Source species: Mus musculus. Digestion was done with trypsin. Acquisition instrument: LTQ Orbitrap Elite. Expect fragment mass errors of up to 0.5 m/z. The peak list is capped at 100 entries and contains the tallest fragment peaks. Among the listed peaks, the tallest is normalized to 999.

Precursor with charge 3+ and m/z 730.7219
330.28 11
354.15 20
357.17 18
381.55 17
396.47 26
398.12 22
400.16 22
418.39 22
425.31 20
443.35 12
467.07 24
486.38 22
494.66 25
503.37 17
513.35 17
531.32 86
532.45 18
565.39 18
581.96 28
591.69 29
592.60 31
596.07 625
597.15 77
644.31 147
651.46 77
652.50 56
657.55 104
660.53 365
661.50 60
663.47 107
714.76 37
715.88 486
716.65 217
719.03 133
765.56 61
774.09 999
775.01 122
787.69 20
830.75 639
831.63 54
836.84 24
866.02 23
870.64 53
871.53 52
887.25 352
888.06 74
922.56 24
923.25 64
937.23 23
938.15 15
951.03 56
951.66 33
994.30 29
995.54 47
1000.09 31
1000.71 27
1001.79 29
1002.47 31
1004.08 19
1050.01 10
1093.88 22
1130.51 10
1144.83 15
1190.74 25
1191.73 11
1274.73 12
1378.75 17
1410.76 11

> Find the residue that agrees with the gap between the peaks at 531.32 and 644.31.
Delta = 112.99; match: leucine or isoleucine (L/I) (residue mass 113.08).

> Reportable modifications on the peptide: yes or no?
Yes. What should be reported: a heavy SILAC label on K17 and a heavy SILAC label on R21.

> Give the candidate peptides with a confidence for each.
1. DSSGALIVQEPPSFVTK[Label:13C(6)15N(2)]PGSR[Label:13C(6)15N(4)], 99%

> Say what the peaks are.
- y6, 663.47
- y11, 1190.74
- y11++, 596.07
- y12++, 660.53
- y14++, 774.09
- y15++, 830.75
- y16++, 887.25
- b5, 418.39
- b6, 531.32
- b7, 644.31
- b10, 1000.71
- y19-H2O+++, 657.55
- b5-H2O, 400.16
- b6 isotope, 532.45
- y11 isotope, 1191.73

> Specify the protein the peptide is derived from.
Titin (Ttn, A2ASS6), residues 5083 to 5103.

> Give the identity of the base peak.
mz=774.09; ion=y14++; description=the last 14 residues (VQEPPSFVTKPGSR), charge 2+

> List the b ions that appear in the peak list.
b5, b6, b7 and b10.

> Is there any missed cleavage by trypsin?
Missed sites: 0.